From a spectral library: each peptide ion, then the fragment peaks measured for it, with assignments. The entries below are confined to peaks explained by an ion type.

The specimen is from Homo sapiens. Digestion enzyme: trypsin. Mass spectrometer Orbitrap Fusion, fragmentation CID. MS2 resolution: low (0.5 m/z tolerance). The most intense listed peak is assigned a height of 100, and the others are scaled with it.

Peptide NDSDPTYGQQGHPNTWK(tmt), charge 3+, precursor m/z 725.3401
230.07  5 <b2> | 317.13  2 <b3> | 376.15  2 <y1> | 414.05  7 <b4-H2O> | 432.08  11 <b4> | 433.11  3 <b4 M+1> |
581.96  17 <y13(3+) or b11(2+)> | 630.21  3 <b6> | 662.82  3 <y9(2+)> | 691.62  34 <y10(2+)> | 793.24  6 <b7> | 850.28  2 <b8> |
872.33  100 <y13(2+)> | 929.68  17 <y14(2+)> | 973.20  23 <y15(2+)> | 978.22  3 <b9> | 979.27  2 <b9 M+1> | 1300.45  2 <b12> |
1301.46  2 <b12 M+1>
Match confidence: high

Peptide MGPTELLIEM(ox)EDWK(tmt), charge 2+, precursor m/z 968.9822
376.24  31 <y1> | 498.06  12 <b5-H2O> | 562.30  44 <y2> | 611.32  16 <b6-H2O> | 629.19  12 <b6> | 677.32  19 <y3> |
724.34  19 <b7-H2O> | 742.27  26 <b7> | 806.38  26 <y4> | 837.50  26 <b8-H2O> | 855.37  39 <b8> | 856.47  13 <b8 M+1> |
953.44  44 <y5> | 960.02  24 <precursor-H2O(2+)> | 984.39  19 <b9> | 1082.45  100 <y6> | 1083.48  15 <y6 M+1> | 1113.51  13 <b10-H2O> |
1131.46  26 <b10> | 1195.51  72 <y7> | 1196.53  16 <y7 M+1> | 1260.62  18 <b11> | 1308.65  45 <y8> | 1309.73  13 <y8 M+1> |
1375.49  25 <b12> | 1376.35  13 <b12 M+1> | 1421.67  22 <y9> | 1422.66  10 <y9 M+1> | 1561.64  23 <b13>
Match confidence: high